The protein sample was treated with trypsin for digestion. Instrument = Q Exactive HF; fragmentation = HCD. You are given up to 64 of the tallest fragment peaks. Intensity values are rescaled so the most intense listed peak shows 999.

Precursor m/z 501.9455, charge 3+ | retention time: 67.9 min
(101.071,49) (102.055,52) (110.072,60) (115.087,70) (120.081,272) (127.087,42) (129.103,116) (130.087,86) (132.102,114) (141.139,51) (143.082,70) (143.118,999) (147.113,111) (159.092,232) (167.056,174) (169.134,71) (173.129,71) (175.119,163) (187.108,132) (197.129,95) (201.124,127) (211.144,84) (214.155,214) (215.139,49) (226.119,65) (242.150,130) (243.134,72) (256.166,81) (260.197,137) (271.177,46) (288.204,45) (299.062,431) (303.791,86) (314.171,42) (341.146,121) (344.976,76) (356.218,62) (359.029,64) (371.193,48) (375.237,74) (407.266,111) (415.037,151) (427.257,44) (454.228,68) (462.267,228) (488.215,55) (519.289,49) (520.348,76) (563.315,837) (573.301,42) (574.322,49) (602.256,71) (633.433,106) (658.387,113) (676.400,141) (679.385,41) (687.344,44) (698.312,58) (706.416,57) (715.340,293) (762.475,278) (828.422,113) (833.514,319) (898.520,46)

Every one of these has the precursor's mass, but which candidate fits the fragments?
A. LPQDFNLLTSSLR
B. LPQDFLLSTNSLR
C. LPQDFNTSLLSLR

Answer A: LPQDFNLLTSSLR.

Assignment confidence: 99%
Ion assignments: y5+ (563.32), b6+ (715.34), F immonium (120.08), y4+ (462.27), y1+ (175.12), y6+ (676.40), int. PQD (341.15), y6-H2O+ (658.39), b7+ (828.42), b2+ (211.14), y3+ (375.24), int. PQDFN (602.26), b4+ (454.23), b6-NH3+ (698.31), int. PQDF (488.22), Q immonium (101.07), y2-NH3+ (271.18), y2+ (288.20), a6+ (687.34)